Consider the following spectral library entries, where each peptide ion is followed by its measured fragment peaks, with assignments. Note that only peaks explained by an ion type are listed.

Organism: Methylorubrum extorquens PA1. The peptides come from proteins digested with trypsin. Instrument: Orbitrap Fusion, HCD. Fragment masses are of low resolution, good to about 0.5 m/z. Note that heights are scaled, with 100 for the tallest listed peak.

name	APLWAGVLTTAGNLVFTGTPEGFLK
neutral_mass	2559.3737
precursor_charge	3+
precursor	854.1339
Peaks
(120.2;7.0) (imm. F)
(169.1;8.0) (b(2))
(464.3;7.9) (y(4))
(468.3;12.2) (b(4))
(539.5;13.6) (b(5))
(541.4;7.5) (b(11)++)
(561.0;7.6) (b(12)-H2O++)
(627.2;8.3) (b(13)++)
(683.7;100.0) (b(14)++)
(690.6;32.9) (y(6))
(691.4;11.8) (y(6) isotope)
(695.5;21.6) (b(7))
(696.5;9.9) (b(7) isotope)
(724.1;6.9) (b(15)-H2O++)
(791.6;8.0) (y(7))
(808.7;17.0) (b(8))
(848.6;49.6) (y(8))
(849.4;35.0) (y(8) isotope)
(949.5;17.8) (y(9))
(1096.7;45.1) (y(10))
(1097.6;27.8) (y(10) isotope)
(1195.7;8.8) (y(11))
(1196.8;9.2) (y(23)++)
(1252.8;12.3) (b(13))
END
Conf.: 0.99

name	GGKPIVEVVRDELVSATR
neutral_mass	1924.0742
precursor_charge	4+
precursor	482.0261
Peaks
(158.1;6.9) (y(1)-NH3)
(175.1;12.6) (y(1))
(243.2;7.6) (b(3))
(259.1;5.9) (y(2)-NH3)
(276.2;19.9) (y(2))
(347.3;16.3) (y(3))
(417.3;5.7) (y(4)-NH3)
(434.2;100.0) (y(4))
(453.3;39.3) (b(5))
(454.3;5.5) (b(5) isotope)
(518.4;6.0) (b(10)++)
(533.4;8.3) (y(5))
(534.3;12.3) (b(6)-H2O)
(552.5;9.4) (b(6))
(573.5;30.9) (y(10)++)
(576.1;19.3) (b(11)++)
(622.9;25.1) (y(11)++)
(640.6;69.6) (b(12)++)
(678.6;12.5) (y(12)-H2O++)
(681.4;6.4) (b(7))
(687.4;24.1) (y(12)++)
(697.1;39.7) (b(13)++)
(1150.6;7.9) (b(11))
END
Conf.: 0.99